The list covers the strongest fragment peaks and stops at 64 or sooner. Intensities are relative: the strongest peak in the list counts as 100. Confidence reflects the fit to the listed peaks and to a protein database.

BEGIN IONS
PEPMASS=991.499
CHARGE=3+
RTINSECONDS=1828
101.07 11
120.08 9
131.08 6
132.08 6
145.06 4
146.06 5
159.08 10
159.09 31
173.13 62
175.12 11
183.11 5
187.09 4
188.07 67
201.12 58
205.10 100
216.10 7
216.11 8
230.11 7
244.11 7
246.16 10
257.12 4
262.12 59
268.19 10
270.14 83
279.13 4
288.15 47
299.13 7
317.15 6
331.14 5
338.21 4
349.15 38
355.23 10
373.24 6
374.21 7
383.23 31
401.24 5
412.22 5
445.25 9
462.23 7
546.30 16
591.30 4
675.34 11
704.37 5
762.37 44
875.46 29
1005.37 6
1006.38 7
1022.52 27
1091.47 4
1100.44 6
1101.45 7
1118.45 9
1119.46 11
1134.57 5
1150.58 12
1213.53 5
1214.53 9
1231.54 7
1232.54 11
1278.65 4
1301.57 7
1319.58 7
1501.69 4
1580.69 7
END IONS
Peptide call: QELLAFYQEVRETSQQFLSETAQAR
Confidence in the match: probable, 90%
Mods: none; Calculated monoisotopic mass: 2971.4676 Da; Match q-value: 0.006; Species: Dolichospermum flos-aquae; Residues whose order the peaks leave open: Q1-S14
Fragment assignments: 762.37 = y7, 875.46 = y8, 1022.52 = y9, 546.30 = y5, 1150.58 = y10, 101.07 = a1, 675.34 = y6, 175.12 = y1, 246.16 = y2, 120.08 = imm. F, 445.25 = y4, 374.21 = y3, 230.11 = a2, 1278.65 = y11

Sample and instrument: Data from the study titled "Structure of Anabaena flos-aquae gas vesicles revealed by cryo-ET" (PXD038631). Species sampled: Dolichospermum flos-aquae 04-10. The sample: material: purified gas vesicles; treatment: cross-linker BS3. The protein sample was treated with trypsin for digestion. Setup: Q Exactive HF, HCD.